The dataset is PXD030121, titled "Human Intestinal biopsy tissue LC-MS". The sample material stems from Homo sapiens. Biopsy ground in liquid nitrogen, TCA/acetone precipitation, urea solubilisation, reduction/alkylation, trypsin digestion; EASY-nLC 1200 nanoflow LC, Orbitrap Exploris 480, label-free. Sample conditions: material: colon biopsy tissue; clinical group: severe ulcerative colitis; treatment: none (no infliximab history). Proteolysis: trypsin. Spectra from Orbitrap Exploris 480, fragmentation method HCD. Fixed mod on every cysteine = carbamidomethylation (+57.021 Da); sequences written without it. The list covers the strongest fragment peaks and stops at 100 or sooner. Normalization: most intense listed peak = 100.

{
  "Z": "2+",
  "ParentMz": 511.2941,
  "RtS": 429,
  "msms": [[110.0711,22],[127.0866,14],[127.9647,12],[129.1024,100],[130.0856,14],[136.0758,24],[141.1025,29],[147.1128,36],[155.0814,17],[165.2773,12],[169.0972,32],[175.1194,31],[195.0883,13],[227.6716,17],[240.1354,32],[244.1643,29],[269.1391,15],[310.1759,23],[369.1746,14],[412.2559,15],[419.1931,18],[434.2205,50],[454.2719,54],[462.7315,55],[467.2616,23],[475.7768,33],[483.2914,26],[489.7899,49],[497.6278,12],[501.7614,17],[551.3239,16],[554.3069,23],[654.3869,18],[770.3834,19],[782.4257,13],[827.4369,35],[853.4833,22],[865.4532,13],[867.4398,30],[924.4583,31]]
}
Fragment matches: 129.1024 y1-H2O, 130.0856 y1-NH3, 141.1025 a2, 147.1128 y1, 169.0972 b2, 240.1354 b3, 244.1643 y2, 412.2559 y4, 467.2616 y9-NH3++, 475.7768 y9++, 483.2914 y5, 654.3869 y6, 853.4833 y8
Shortlist:
1. APAQK(carb)APAPK (very likely)
Modified residues: carbamylation on K5
Elemental formula: C45H76N14O13
Calculated monoisotopic mass: 1020.5716 Da
Error: +2.0 ppm
Protein: Large ribosomal subunit protein eL14 (RPL14, P50914)
Protein positions: 200-209
Species: Homo sapiens
Measured neutral mass: 1020.574 Da